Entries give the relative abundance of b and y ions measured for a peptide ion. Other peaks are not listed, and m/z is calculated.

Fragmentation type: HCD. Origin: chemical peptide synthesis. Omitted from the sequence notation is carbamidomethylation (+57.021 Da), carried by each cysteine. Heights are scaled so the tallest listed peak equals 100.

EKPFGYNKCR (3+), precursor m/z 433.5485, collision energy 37
-----
175.119|25% y1
232.126|1% y3++
258.145|2% b2
289.147|4% y4++
335.150|33% y2
370.679|7% y5++
399.190|20% y6++
418.701|1% b7++
463.245|28% y3
472.724|31% y7++
521.250|17% y8++
559.287|1% b5
577.287|42% y4
585.298|1% y9++
740.351|17% y5
797.372|100% y6
944.441|65% y7
1041.493|1% y8
-----

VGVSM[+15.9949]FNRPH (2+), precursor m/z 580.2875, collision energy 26
-----
156.077|4% y1
157.097|8% b2
253.130|35% y2
256.166|13% b3
343.198|6% b4
409.192|6% y6++
409.231|11% y3
452.708|100% y7++
454.226|8% b8++
490.233|4% b5
502.243|42% y8++
502.753|20% b9++
523.274|22% y4
530.753|62% y9++
670.342|38% y5
751.344|2% b7
817.377|25% y6
904.409|63% y7
907.445|39% b8
1003.478|4% y8
1004.498|3% b9
1060.499|5% y9
-----

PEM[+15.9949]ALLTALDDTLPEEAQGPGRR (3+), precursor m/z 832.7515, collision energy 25
-----
175.119|16% y1
227.103|24% b2
374.138|29% b3
445.175|16% b4
485.294|8% y4
558.259|27% b5
671.343|22% b6
713.358|31% y13++
770.871|19% y14++
772.391|14% b7
827.413|94% y15++
862.932|34% y16++
913.456|100% y17++
969.998|89% y18++
1026.540|35% y19++
1062.058|41% y20++
1135.576|40% y21++
-----

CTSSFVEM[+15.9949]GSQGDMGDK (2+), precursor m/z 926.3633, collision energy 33
-----
147.113|26% y1
262.086|77% b2
262.140|8% y2
319.161|47% y3
349.118|14% b3
436.150|10% b4
450.202|82% y4
622.250|61% y6
750.309|11% y7
837.341|24% y8
894.362|100% y9
1041.398|53% y10
1170.440|81% y11
1269.509|60% y12
1416.577|25% y13
1503.609|10% y14
1590.641|8% y15
-----

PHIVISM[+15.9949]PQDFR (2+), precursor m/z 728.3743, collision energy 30
-----
175.119|10% y1
235.119|100% b2
322.187|31% y2
348.203|12% b3
447.271|9% b4
662.326|11% y5
679.848|19% y11++
896.393|9% y7
1009.477|20% y8
1108.546|39% y9
1221.630|23% y10
-----

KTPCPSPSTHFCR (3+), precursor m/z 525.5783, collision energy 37
-----
175.119|9% y1
230.150|12% b2
310.142|15% y4++
335.150|11% y2
336.163|3% b6++
360.666|6% y5++
404.182|7% y6++
452.708|76% y7++
482.218|39% y3
487.233|13% b4
496.224|29% y8++
544.751|41% y9++
619.277|28% y4
624.766|20% y10++
671.318|2% b6
673.292|7% y11++
720.325|16% y5
723.816|2% y12++
807.357|21% y6
904.409|71% y7
956.451|1% b9
991.441|20% y8
1088.494|100% y9
1248.525|8% y10
-----

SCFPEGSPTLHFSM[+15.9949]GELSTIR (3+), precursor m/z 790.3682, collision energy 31
-----
175.119|24% y1
248.070|100% b2
395.138|9% b3
589.367|8% y5
647.316|9% y11++
703.858|8% y12++
775.431|7% y7
802.909|35% y14++
846.425|8% y15++
874.935|26% y16++
922.466|6% y8
939.457|34% y17++
987.983|95% y18++
1009.498|20% y9
1061.517|12% y19++
1156.567|22% y10
1293.626|9% y11
-----

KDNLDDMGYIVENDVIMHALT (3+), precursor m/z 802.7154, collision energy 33
-----
120.066|34% y1
233.150|7% y2
244.129|2% b2
358.172|4% b3
441.246|25% y4
445.190|6% b8++
471.256|6% b4
526.721|11% b9++
572.286|24% y5
583.263|8% b10++
586.283|11% b5
632.798|3% b11++
685.370|19% y6
701.310|19% b6
784.439|10% y7
811.854|5% b14++
832.351|9% b7
861.388|4% b15++
889.372|56% b8
899.466|10% y8
1013.508|12% y9
1051.980|6% b18++
1052.435|100% b9
1087.498|10% b19++
1142.551|12% y10
1165.519|54% b10
1241.620|9% y11
1264.588|11% b11
-----

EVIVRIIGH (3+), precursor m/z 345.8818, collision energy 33
-----
156.077|100% y1
213.098|30% y2
298.187|13% y5++
326.182|5% y3
347.722|33% y6++
404.264|19% y7++
694.436|9% y6
-----

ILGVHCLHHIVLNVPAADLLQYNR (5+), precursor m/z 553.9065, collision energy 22
-----
175.119|2% y1
226.616|2% y3++
227.175|3% b2
289.162|7% y2
290.646|6% y4++
347.188|6% y5++
403.730|1% y6++
452.225|41% y3
461.243|1% y7++
464.936|2% b12+++
502.950|17% b13+++
532.280|1% y9++
534.282|2% b9++
535.973|6% b14+++
568.324|3% b15+++
580.284|59% y4
580.807|94% y10++
590.824|3% b10++
592.003|4% b16+++
615.682|2% b17+++
630.341|1% y11++
640.358|8% b11++
654.024|13% b18+++
691.719|2% b19+++
693.368|14% y5
696.900|11% b12++
753.922|100% b13++
803.456|59% b14++
806.452|3% y6
887.501|3% b16++
921.479|3% y7
923.019|1% b17++
930.498|1% b8
980.533|22% b18++
992.516|4% y8
1037.075|3% b19++
1063.553|2% y9
-----

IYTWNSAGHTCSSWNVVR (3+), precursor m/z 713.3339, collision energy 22
-----
175.119|1% y1
277.155|17% b2
373.256|1% y3
378.202|6% b3
487.299|1% y4
623.293|1% y10++
646.280|1% b11++
651.804|3% y11++
678.325|1% b5
687.323|3% y12++
730.839|8% y13++
787.860|22% y14++
847.442|2% y7
880.900|25% y15++
931.424|100% y16++
1012.955|16% y17++
1108.520|1% y9
-----